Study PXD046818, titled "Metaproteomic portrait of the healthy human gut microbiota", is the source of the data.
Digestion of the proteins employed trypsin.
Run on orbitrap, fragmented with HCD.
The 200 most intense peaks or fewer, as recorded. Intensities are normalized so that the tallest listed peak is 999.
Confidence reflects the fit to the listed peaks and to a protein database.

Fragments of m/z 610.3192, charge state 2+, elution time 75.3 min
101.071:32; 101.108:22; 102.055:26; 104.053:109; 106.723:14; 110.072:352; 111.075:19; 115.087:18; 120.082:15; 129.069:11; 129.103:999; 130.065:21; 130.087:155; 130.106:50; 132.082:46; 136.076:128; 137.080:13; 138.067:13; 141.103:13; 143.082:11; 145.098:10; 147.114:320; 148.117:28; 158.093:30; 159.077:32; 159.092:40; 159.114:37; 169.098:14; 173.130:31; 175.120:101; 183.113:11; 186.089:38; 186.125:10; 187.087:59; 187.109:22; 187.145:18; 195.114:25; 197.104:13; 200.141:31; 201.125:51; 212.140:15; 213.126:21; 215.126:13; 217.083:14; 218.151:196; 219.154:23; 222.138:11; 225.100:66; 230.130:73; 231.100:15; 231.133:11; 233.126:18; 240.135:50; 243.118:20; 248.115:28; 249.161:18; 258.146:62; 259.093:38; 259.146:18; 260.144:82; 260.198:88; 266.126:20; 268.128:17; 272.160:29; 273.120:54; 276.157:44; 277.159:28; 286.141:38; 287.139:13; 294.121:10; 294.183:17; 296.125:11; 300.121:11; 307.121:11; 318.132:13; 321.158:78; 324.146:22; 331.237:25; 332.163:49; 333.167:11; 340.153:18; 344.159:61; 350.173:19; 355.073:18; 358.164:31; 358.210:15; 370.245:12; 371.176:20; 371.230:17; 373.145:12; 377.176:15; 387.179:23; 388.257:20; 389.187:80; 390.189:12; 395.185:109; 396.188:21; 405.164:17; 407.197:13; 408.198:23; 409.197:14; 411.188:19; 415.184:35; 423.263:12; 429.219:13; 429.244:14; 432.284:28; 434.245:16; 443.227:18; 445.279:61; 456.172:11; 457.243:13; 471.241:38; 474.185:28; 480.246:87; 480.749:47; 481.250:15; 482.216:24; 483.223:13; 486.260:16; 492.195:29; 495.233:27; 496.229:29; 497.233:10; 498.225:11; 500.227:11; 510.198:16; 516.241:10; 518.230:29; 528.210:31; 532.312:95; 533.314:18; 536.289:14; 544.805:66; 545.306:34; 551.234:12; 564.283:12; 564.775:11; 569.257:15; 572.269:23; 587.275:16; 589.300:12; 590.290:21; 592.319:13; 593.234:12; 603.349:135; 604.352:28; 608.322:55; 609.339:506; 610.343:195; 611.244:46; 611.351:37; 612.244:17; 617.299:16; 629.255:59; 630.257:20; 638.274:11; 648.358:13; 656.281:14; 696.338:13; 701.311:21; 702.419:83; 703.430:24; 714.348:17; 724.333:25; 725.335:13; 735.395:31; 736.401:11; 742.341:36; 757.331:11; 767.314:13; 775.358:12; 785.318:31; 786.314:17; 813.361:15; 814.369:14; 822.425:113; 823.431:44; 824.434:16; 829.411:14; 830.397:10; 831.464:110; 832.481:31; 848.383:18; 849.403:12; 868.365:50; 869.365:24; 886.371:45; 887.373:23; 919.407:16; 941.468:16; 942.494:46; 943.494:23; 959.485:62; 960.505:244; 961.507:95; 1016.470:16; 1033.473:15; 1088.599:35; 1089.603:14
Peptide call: MKEEVASGQIK [high]
Mods: none
Chemical formula: C51H90N14O18S
Precursor error: -3.3 ppm
Share of listed intensity explained: 40%
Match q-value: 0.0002
What each peak is:
147.114,y1
260.198,y2
388.257,y3
445.279,y4
532.312,y5
603.349,y6
702.419,y7
831.464,y8
960.505,y9
1088.599,y10
544.805,y10²⁺
260.144,b2
389.187,b3
518.230,b4
617.299,b5
129.103,y1-H2O
130.087,y1-NH3
370.245,y3-H2O
371.230,y3-NH3
258.146,y5-NH3²⁺
942.494,y9-H2O
536.289,y10-NH3²⁺
243.118,b2-NH3
371.176,b3-H2O
589.300,a5
273.120,int SGQ
340.153,int EEV-H2O
344.159,int ASGQ
358.164,int EEV
486.260,int KEEV
101.071,immonium Q
101.108,immonium K
102.055,immonium E
104.053,immonium M
130.106,y1-H2O iso1
148.117,y1 iso1
390.189,b3 iso1
533.314,y5 iso1
545.306,y10²⁺ iso1
604.352,y6 iso1
943.494,y9-H2O iso1
961.507,y9 iso1
1089.603,y10 iso1
Probably mixed in: AWHSSSETIAK [z=2] - y2 218.151, y3 331.237, b3 395.185, y4 432.284, b4 482.216, y6 648.358, b6 656.281, y7 735.395, y8 822.425, b8 886.371, y9 959.485